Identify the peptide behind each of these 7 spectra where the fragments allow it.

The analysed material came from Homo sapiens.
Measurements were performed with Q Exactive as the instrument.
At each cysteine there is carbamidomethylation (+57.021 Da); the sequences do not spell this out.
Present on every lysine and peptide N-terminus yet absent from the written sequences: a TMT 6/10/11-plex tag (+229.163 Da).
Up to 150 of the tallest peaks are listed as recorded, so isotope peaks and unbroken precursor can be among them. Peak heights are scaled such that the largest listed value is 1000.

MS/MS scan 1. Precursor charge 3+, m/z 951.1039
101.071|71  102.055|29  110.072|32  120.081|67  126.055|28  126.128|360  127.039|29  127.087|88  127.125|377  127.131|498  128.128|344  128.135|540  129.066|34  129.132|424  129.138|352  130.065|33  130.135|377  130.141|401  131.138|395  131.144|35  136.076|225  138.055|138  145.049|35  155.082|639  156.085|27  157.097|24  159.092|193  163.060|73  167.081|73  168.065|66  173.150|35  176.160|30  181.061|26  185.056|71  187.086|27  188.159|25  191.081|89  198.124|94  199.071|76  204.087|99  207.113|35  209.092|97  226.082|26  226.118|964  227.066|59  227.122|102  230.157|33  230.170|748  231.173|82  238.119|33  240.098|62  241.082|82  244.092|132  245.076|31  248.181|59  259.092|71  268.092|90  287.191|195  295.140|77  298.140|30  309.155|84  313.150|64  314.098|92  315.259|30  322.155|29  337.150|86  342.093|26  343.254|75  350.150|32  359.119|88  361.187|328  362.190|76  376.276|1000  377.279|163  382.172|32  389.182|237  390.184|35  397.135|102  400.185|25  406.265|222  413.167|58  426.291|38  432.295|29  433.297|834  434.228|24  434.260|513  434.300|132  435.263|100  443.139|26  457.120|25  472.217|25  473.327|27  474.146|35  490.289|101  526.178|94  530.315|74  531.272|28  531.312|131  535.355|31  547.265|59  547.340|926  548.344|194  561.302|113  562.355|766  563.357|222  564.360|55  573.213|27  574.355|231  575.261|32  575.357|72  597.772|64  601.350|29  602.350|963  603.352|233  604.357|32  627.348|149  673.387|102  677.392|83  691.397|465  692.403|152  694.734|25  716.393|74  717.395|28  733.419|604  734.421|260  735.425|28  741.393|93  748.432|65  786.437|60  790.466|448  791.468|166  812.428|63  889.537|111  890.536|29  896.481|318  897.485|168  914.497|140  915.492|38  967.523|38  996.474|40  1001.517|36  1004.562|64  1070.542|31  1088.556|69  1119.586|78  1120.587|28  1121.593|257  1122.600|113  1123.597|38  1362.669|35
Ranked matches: no confident match

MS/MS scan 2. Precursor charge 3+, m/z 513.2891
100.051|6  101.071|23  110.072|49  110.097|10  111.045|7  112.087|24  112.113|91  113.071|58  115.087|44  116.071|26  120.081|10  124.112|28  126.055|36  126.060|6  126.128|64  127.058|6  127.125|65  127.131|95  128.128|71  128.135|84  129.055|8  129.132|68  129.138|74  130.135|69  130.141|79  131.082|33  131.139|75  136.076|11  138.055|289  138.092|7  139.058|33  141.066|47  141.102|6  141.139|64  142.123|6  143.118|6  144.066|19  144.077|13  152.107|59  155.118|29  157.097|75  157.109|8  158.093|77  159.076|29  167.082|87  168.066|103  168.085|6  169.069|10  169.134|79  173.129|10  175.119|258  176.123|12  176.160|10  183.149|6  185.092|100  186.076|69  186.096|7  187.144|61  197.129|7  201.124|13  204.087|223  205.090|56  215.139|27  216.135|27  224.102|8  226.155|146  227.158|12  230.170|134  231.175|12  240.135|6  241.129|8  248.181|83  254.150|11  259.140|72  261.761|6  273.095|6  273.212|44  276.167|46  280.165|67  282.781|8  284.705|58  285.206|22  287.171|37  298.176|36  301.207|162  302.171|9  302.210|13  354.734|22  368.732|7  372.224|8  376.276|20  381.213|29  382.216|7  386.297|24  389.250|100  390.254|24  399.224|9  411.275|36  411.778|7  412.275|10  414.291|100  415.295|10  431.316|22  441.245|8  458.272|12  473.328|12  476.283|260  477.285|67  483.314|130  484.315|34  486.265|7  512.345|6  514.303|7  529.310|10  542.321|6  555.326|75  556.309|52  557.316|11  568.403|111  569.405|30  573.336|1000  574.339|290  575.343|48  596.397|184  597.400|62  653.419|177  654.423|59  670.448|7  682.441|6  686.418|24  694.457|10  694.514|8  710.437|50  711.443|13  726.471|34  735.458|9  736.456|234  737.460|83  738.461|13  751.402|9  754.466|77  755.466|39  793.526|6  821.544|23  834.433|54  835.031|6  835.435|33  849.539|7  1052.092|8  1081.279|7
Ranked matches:
* ALS[Phospho]LGTIPSLTR: almost certain
Modified residues: phosphorylation on S3; Protein: Transmembrane protein 201 (TMEM201, Q5SNT2); Organism: Homo sapiens
Explained peaks: immonium R-NH3 = 112.087, reporter = 126.128, reporter = 127.125, reporter = 127.131, reporter = 128.128, reporter = 128.135, reporter = 129.132, reporter = 129.138, reporter = 130.135, reporter = 130.141, int. GT-CO = 131.082, reporter = 131.139, int. GT-H2O = 141.066, int. PS-CO = 157.097, y1-H2O = 157.109, y1-NH3 = 158.093, int. GT = 159.076, int. PS-H2O = 167.082, int. PS-H2O isotope = 168.085, int. SL-CO = 173.129, y1 = 175.119, y1 isotope = 176.123, int. PS = 185.092, int. PS isotope = 186.096, int. TI-CO = 187.144, int. TI-H2O = 197.129, int. SL = 201.124, int. TI = 215.139, whole tag = 230.170, whole tag isotope = 231.175, y2-NH3 = 259.140, a1 = 273.212, y2 = 276.167, int. IPS-H2O = 280.165, y5++ = 287.171, int. IPS = 298.176, b1 = 301.207, int. SLT = 302.171, b1 isotope = 302.210, y3-NH3 = 372.224, a2 = 386.297, y3 = 389.250, y3 isotope = 390.254, int. TIPS = 399.224, b2 = 414.291, b2 isotope = 415.295, y4-H2O = 458.272, y4 = 476.283, y4 isotope = 477.285, b3-H3PO4 = 483.314, b3-H3PO4 isotope = 484.315, y5-H2O = 555.326, y5-NH3 = 556.309, y5-NH3 isotope = 557.316, y5 = 573.336, y5 isotope = 574.339, y5 2nd isotope = 575.343, b4-H3PO4 = 596.397, b4-H3PO4 isotope = 597.400, b5-H3PO4 = 653.419, b5-H3PO4 isotope = 654.423, y6 = 686.418, b5 = 751.402, b6-H3PO4 = 754.466, b6-H3PO4 isotope = 755.466, b6-H2O = 834.433, b6-H2O isotope = 835.435

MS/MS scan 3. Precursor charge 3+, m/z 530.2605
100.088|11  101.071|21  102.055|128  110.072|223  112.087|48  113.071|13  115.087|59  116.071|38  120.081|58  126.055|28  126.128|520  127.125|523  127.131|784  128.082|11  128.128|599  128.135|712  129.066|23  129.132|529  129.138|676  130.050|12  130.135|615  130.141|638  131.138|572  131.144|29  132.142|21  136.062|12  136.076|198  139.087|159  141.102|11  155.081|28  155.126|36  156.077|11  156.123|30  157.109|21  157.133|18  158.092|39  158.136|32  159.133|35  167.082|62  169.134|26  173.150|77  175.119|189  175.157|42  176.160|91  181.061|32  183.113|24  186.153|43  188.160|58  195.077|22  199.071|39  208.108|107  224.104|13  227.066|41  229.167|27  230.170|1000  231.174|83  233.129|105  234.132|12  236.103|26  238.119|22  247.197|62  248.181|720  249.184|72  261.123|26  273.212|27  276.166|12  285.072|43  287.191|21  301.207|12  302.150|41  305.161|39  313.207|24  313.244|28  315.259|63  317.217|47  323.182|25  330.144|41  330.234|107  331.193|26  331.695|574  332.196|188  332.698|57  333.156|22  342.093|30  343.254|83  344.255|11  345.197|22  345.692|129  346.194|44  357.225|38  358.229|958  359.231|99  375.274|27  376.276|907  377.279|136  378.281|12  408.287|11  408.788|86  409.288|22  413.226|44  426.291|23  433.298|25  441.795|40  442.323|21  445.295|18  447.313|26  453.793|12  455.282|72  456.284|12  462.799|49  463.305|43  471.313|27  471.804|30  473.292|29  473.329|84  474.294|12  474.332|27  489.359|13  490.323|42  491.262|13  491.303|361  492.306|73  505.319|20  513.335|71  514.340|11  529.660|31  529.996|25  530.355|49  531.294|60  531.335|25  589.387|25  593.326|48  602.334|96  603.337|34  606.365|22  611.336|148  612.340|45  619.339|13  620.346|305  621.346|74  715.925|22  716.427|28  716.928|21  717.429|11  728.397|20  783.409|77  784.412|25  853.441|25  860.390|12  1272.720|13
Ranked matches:
* QPSS[Phospho]PYEDK: more likely than not
* QPS[Phospho]SPYEDK: less likely
Positional isomers that this scan does not fully resolve.
Protein: Serine/arginine repetitive matrix protein 2 (SRRM2, Q9UQ35); Organism: Homo sapiens
Explained peaks (first sequence): immonium Q = 101.071, immonium E = 102.055, reporter = 126.128, reporter = 127.125, reporter = 127.131, reporter = 128.128, reporter = 128.135, reporter = 129.132, reporter = 129.138, reporter = 130.135, reporter = 130.141, reporter = 131.138, reporter = 131.144, reporter isotope = 132.142, immonium Y = 136.076, whole tag = 230.170, whole tag isotope = 231.174, a1 = 330.234, b1 = 358.229, b1 isotope = 359.231, y1 = 376.276, y1 isotope = 377.279, y1 2nd isotope = 378.281, b2 = 455.282, b2 isotope = 456.284, y2-H2O = 473.292, y2-H2O isotope = 474.294, y2 = 491.303, y2 isotope = 492.306, y3-H2O = 602.334, y3-H2O isotope = 603.337, b4-H3PO4 = 611.336, b4-H3PO4 isotope = 612.340, y3 = 620.346, y3 isotope = 621.346, y4 = 783.409, y4 isotope = 784.412

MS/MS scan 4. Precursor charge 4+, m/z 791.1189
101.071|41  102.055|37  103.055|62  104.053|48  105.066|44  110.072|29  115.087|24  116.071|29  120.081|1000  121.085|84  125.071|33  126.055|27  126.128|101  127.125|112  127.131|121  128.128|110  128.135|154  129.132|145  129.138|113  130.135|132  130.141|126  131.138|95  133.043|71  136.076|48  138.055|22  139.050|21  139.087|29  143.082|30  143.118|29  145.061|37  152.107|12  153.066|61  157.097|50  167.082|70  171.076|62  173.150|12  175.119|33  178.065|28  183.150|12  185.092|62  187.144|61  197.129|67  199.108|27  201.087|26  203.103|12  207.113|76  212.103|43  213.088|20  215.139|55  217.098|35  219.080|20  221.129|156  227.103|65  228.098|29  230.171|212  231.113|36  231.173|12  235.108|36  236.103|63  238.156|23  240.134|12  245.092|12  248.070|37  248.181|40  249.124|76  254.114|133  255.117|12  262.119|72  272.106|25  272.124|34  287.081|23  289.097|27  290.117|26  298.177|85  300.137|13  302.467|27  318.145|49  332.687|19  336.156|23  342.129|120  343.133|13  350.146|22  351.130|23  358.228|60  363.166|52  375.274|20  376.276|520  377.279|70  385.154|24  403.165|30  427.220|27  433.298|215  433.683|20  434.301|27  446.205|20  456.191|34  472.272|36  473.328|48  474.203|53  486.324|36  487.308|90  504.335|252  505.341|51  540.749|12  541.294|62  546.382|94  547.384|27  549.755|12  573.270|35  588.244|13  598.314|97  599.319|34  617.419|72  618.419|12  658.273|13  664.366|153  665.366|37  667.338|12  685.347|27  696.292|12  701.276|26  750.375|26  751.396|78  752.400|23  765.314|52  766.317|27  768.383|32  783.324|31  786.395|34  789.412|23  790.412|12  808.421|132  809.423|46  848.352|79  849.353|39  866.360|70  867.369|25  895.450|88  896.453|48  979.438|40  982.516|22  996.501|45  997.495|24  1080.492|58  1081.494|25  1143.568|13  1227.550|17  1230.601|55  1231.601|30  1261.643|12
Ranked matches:
* QNS[Phospho]GSTLTFNPSSMAVSFTSGSCQK: almost certain
Modified residues: phosphorylation on S3; Protein: Dynamin-binding protein (DNMBP, Q6XZF7); Organism: Homo sapiens
Explained peaks: immonium Q = 101.071, immonium M = 104.053, immonium F = 120.081, immonium F isotope = 121.085, reporter = 126.128, reporter = 127.125, reporter = 127.131, reporter = 128.128, reporter = 128.135, reporter = 129.132, reporter = 129.138, reporter = 130.135, reporter = 130.141, reporter = 131.138, immonium C(cam) = 133.043, int. GS = 145.061, int. PS-CO = 157.097, int. PS-H2O = 167.082, int. PS = 185.092, int. TL-CO = 187.144, int. TL-H2O = 197.129, int. SF-CO = 207.113, int. NP = 212.103, int. TL = 215.139, int. SF-H2O = 217.098, int. SM = 219.080, int. TF-CO = 221.129, whole tag = 230.171, int. TF-H2O = 231.113, whole tag isotope = 231.173, int. SF = 235.108, int. SC = 248.070, int. TF = 249.124, int. PSS-H2O = 254.114, int. PSS-H2O isotope = 255.117, int. FN = 262.119, int. SMA-H2O = 272.106, int. PSS = 272.124, int. CQ = 289.097, int. SMA = 290.117, int. SFT-H2O = 318.145, y3++ = 332.687, int. SFT = 336.156, b1 = 358.228, int. TFN = 363.166, y1 = 376.276, y1 isotope = 377.279, int. PSSM = 403.165, int. FNPS = 446.205, b2 = 472.272, int. PSSMA = 474.203, y2-H2O = 486.324, y2-NH3 = 487.308, y2 = 504.335, y2 isotope = 505.341, b3-H3PO4 = 541.294, int. PSSMAV = 573.270, b4-H3PO4 = 598.314, b4-H3PO4 isotope = 599.319, y3 = 664.366, y3 isotope = 665.366, b5-H3PO4 = 685.347, b4 = 696.292, y4 = 751.396, y4 isotope = 752.400, b5-H2O = 765.314, b5-H2O isotope = 766.317, b5 = 783.324, b6-H3PO4 = 786.395, y5 = 808.421, y5 isotope = 809.423, b6-H2O = 866.360, b6-H2O isotope = 867.369, y6 = 895.450, y6 isotope = 896.453, b7-H2O = 979.438, y7 = 996.501, y7 isotope = 997.495, b8-H2O = 1080.492, b8-H2O isotope = 1081.494, y8 = 1143.568, y9 = 1230.601, y9 isotope = 1231.601, b10-H3PO4 = 1261.643

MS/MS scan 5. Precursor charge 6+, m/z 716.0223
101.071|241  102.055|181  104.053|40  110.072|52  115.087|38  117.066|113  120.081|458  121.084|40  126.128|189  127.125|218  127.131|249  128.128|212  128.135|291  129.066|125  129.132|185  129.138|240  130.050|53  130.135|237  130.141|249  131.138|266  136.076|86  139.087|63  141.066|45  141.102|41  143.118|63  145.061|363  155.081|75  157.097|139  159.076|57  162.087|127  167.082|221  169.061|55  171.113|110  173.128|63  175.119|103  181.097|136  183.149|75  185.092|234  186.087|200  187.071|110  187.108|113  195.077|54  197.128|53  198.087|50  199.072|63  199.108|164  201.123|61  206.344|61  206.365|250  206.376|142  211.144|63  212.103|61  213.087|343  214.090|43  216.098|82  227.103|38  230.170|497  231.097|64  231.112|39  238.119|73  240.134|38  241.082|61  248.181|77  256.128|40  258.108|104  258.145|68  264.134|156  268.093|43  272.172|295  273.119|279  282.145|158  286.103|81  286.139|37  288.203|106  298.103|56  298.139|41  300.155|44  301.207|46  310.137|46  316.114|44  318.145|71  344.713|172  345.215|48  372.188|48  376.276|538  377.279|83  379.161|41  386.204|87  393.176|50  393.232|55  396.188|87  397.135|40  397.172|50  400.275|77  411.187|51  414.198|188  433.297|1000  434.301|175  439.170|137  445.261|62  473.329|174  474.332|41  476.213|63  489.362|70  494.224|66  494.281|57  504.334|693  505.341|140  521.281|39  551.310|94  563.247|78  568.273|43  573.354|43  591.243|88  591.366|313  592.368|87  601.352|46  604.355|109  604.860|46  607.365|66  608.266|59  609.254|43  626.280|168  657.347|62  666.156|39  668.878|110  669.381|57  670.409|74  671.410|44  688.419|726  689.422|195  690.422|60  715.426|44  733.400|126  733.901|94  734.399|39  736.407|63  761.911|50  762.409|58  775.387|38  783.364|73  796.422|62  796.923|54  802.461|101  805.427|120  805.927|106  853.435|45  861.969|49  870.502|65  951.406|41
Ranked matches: no reliable match

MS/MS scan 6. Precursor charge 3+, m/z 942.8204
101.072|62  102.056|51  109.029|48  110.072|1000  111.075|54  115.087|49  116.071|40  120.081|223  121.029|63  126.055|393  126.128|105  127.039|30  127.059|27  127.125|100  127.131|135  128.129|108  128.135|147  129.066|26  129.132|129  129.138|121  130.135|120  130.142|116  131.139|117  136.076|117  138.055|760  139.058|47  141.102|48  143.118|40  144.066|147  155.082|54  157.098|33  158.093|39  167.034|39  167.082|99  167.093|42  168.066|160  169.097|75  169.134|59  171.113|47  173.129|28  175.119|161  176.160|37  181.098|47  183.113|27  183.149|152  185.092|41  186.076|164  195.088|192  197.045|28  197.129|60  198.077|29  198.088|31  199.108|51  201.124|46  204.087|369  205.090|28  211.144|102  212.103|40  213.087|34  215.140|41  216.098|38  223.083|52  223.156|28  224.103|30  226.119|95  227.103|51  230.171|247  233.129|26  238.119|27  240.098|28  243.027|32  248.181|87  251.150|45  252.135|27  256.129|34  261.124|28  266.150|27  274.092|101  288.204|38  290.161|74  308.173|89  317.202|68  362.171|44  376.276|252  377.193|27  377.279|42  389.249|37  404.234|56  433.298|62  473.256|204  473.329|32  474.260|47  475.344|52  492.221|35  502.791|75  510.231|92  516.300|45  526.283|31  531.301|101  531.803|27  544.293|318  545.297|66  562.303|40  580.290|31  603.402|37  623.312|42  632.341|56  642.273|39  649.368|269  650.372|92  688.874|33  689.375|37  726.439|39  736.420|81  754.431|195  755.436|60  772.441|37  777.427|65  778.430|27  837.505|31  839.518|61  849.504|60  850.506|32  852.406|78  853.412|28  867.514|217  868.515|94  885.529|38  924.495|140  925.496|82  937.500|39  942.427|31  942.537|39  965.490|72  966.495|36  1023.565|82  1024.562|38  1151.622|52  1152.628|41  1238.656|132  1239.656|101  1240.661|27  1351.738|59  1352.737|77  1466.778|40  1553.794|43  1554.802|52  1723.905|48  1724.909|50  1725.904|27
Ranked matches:
* SSS[Phospho]APLIHGLSDLSQVFQPYTLR selected as M+1: highly likely
Modified residues: phosphorylation on S3; Protein: PABIR family member 2 (PABIR2, Q7Z309); Organism: Homo sapiens
Explained peaks: immonium Q = 101.072, immonium H = 110.072, immonium H isotope = 111.075, immonium F = 120.081, reporter = 126.128, reporter = 127.125, reporter = 127.131, reporter = 128.129, reporter = 128.135, reporter = 129.132, reporter = 129.138, reporter = 130.135, reporter = 130.142, reporter = 131.139, immonium Y = 136.076, int. AP-CO = 141.102, int. GL-CO = 143.118, y1-NH3 = 158.093, int. HG-CO = 167.093, int. AP = 169.097, int. GL = 171.113, int. LS-CO = 173.129, y1 = 175.119, int. LS-H2O = 183.113, int. PL-CO = 183.149, int. HG = 195.088, int. TL-H2O = 197.129, int. SQ-H2O = 198.088, int. LS = 201.124, int. PL = 211.144, int. TL = 215.140, int. SQ = 216.098, int. IH-CO = 223.156, int. QP = 226.119, whole tag = 230.171, int. PY-CO = 233.129, int. IH = 251.150, int. PY = 261.124, y2 = 288.204, int. IHG = 308.173, b1 = 317.202, int. PYT = 362.171, y3 = 389.249, b2 = 404.234, b3-H3PO4 = 473.256, b3-H3PO4 isotope = 474.260, b8-H3PO4++ = 502.791, b9-H3PO4++ = 531.301, b9-H3PO4++ isotope = 531.803, b4-H3PO4 = 544.293, b4-H3PO4 isotope = 545.297, b9++ = 580.290, y5-NH3 = 632.341, b4 = 642.273, y5 = 649.368, y5 isotope = 650.372, b12-H3PO4++ = 688.874, b12-H3PO4++ isotope = 689.375, b6-H3PO4 = 754.431, b6-H3PO4 isotope = 755.436, y6 = 777.427, y6 isotope = 778.430, b6 = 852.406, b6 isotope = 853.412, b7-H3PO4 = 867.514, b7-H3PO4 isotope = 868.515, y7 = 924.495, y7 isotope = 925.496, a7 = 937.500, b7 = 965.490, b7 isotope = 966.495, y8 = 1023.565, y8 isotope = 1024.562, y9 = 1151.622, y9 isotope = 1152.628, y10 = 1238.656, y10 isotope = 1239.656, y10 2nd isotope = 1240.661, y11 = 1351.738, y11 isotope = 1352.737, y12 = 1466.778, y13 = 1553.794, y13 isotope = 1554.802, y15 = 1723.905, y15 isotope = 1724.909, y15 2nd isotope = 1725.904

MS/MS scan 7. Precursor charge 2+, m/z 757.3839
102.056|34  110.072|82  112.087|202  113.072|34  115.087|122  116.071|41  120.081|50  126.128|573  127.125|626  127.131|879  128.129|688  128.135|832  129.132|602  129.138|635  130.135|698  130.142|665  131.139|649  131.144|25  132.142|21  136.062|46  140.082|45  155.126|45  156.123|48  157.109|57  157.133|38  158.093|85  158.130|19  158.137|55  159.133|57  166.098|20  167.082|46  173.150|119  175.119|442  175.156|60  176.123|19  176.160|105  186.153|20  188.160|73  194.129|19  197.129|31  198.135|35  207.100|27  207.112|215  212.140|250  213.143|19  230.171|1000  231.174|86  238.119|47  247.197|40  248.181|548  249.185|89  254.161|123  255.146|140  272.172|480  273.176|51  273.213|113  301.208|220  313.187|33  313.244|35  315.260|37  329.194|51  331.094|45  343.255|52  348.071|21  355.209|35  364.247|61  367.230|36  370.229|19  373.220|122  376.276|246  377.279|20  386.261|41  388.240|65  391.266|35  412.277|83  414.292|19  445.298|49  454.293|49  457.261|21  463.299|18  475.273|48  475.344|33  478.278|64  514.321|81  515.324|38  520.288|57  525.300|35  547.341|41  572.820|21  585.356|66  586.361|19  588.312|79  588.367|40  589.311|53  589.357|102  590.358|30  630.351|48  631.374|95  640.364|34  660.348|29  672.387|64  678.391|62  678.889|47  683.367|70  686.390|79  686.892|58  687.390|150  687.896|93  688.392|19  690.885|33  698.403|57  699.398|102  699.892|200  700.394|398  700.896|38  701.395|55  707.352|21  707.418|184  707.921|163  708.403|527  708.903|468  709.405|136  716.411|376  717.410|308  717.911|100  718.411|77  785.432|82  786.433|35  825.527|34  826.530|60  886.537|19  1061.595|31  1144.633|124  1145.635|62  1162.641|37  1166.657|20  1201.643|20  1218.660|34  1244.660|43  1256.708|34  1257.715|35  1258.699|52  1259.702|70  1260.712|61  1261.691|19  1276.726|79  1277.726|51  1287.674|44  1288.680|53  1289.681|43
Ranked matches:
* ASSRS[Phospho]PVFTPR: highly likely
Modified residues: phosphorylation on S5
Explained peaks: immonium R-NH3 = 112.087, immonium F = 120.081, reporter = 126.128, reporter = 127.125, reporter = 127.131, reporter = 128.129, reporter = 128.135, reporter = 129.132, reporter = 129.138, reporter = 130.135, reporter = 130.142, reporter = 131.139, reporter = 131.144, reporter isotope = 132.142, y1-H2O = 157.109, y1-NH3 = 158.093, y1 = 175.119, y1 isotope = 176.123, whole tag = 230.171, whole tag isotope = 231.174, y2-H2O = 254.161, y2-NH3 = 255.146, y2 = 272.172, y2 isotope = 273.176, a1 = 273.213, b1 = 301.208, y3-H2O = 355.209, b2-H2O = 370.229, y3 = 373.220, b2 = 388.240, b3-H2O = 457.261, b3 = 475.273, y4 = 520.288, b9-H3PO4++ = 572.820, b4 = 631.374, y6-H2O = 698.403, b5-H3PO4 = 700.394, b5-H3PO4 isotope = 701.395, prec-H3PO4++ = 708.403, prec-H3PO4++ isotope = 708.903, prec-H3PO4++ 2nd isotope = 709.405, y6 = 716.411, y6 isotope = 717.410, y6 2nd isotope = 718.411, y7-H3PO4 = 785.432, y7-H3PO4 isotope = 786.433, b9-H3PO4 = 1144.633, b9-H3PO4 isotope = 1145.635